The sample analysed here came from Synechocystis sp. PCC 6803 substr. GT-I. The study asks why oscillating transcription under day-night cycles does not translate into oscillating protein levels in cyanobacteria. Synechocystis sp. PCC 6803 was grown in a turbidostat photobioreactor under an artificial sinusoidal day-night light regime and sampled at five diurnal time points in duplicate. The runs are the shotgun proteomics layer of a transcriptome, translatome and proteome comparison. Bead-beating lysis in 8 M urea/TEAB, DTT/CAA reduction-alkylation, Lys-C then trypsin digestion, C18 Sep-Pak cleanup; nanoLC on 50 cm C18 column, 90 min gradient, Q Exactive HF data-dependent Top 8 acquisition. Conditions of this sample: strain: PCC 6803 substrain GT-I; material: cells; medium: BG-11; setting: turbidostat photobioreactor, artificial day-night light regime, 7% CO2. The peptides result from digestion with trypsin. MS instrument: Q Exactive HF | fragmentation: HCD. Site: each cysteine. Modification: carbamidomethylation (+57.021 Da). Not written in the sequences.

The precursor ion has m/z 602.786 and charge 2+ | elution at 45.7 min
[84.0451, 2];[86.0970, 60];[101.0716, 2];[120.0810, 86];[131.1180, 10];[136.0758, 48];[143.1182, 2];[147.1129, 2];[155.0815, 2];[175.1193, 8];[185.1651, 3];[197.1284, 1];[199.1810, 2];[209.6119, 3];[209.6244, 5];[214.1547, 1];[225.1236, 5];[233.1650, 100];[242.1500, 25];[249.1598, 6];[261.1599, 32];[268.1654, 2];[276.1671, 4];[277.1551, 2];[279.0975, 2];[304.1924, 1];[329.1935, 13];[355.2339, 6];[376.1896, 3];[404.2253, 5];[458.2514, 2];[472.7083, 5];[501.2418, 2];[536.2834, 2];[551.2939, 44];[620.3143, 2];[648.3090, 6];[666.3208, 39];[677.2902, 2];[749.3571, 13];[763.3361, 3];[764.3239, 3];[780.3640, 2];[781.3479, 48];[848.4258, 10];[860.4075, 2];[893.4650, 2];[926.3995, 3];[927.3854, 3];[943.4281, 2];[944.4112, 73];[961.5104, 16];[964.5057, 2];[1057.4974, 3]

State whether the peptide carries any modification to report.
Yes, modified as follows: deamidation on N4 and deamidation on N5.

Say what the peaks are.
y1 +R	175.1193
y2 +T	276.1671
y3 +Q	404.2253
y4 +F	551.2939
y5 +N(deam)	666.3208
y6 +N(deam)	781.3479
y7 +Y	944.4112
y7^2	472.7083
y8 +L	1057.4974
b2 +FL	261.1599
y5-H2O	648.3090
y6-H2O	763.3361
y6-NH3	764.3239
y7-H2O	926.3995
y7-NH3	927.3854
a2	233.1650
int. LY-CO	249.1598
int. LY	277.1551
int. YN(deam)	279.0975
imm Q-NH3	84.0451
imm L/I	86.0970
imm Q	101.0716
imm F	120.0810
imm Y	136.0758

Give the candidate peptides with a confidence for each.
FLYN(deam)N(deam)FQTR (almost certain, 99%)

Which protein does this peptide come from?
Phycobilisome 32.1 kDa linker polypeptide, phycocyanin-associated, rod 1 (cpcC1, P73203), residues 86 to 94.

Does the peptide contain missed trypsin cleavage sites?
No missed sites.

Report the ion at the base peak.
You are looking at a2 at m/z 233.1650, which corresponds to the first 2 residues (FL), charge 1+, minus CO.

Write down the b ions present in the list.
b2.